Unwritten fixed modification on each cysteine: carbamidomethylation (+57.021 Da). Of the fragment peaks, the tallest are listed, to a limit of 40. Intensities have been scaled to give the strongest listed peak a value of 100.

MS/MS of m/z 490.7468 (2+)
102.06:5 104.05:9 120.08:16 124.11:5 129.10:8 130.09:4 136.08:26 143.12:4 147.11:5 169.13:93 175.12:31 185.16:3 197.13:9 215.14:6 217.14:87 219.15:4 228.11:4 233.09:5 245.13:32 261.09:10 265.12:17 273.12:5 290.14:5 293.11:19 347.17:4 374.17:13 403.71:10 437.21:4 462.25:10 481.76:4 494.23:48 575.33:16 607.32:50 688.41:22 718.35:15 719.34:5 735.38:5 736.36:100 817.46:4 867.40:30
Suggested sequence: LMELGFDR
Match confidence: firm
Modifications: none | Elemental formula: C43H69N11O13S | Intensity explained: 62% | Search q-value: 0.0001 | Source protein: DNA damage-inducible protein 1 (AXG93_3825s1150, A0A176WA46) | Taxon: Marchantia polymorpha | Order taken from the database: none
Labelled peaks:
- 102.06: E immonium
- 104.05: M immonium
- 120.08: F immonium
- 175.12: y1
- 217.14: a2
- 233.09: internal ME-CO
- 245.13: b2
- 261.09: internal ME
- 273.12: y2-NH3
- 290.14: y2
- 374.17: b3
- 437.21: y3
- 494.23: y4
- 607.32: y5
- 718.35: y6-H2O
- 719.34: y6-NH3
- 736.36: y6
- 867.40: y7

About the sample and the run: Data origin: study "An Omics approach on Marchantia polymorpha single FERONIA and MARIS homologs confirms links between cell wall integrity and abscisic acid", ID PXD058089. Sample organism: Marchantia polymorpha. Conditions of this sample: run type: fraction series; material: thallus with rhizoids; pooled conditions: Tak-1, Tak-2, Mpfer-1, Mpmri-1; extract: strong cation exchange fractionation; fraction: SCX fraction 8. Enzymatic digestion was performed using trypsin. The measurements used Q Exactive Plus as the mass spectrometer and HCD for fragmentation.